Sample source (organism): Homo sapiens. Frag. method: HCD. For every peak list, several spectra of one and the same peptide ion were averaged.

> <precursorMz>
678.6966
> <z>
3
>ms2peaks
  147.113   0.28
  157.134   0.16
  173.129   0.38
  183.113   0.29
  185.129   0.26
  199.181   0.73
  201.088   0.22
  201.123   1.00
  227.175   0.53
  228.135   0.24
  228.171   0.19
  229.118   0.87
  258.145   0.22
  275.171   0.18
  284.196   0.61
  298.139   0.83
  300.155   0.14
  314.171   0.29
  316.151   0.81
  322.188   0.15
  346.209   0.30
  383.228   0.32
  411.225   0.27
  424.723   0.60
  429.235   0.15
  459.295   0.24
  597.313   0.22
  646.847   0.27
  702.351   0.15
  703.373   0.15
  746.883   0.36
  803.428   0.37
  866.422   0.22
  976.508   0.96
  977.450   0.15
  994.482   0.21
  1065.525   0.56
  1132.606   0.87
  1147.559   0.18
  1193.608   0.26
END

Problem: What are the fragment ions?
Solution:
  147.113 y1
  157.134 internal IA-CO
  185.129 internal IA
  199.181 internal II-CO
  201.088 internal AE
  201.123 a2
  227.175 internal II
  228.171 internal VK
  229.118 b2
  258.145 y2-NH3
  275.171 y2
  298.139 b3-H2O
  300.155 internal AEV
  314.171 internal IAE
  316.151 b3
  346.209 y3
  411.225 b4-H2O
  429.235 b4
  459.295 y4
  597.313 y10++
  646.847 y11++
  746.883 y13++
  803.428 y14++
  866.422 y7
  977.450 y8-NH3
  994.482 y8
  1065.525 y9
  1193.608 y10

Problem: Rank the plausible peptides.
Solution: LDSIIAEVKAQYEDIAQK
Estimated confidence: very high, 99%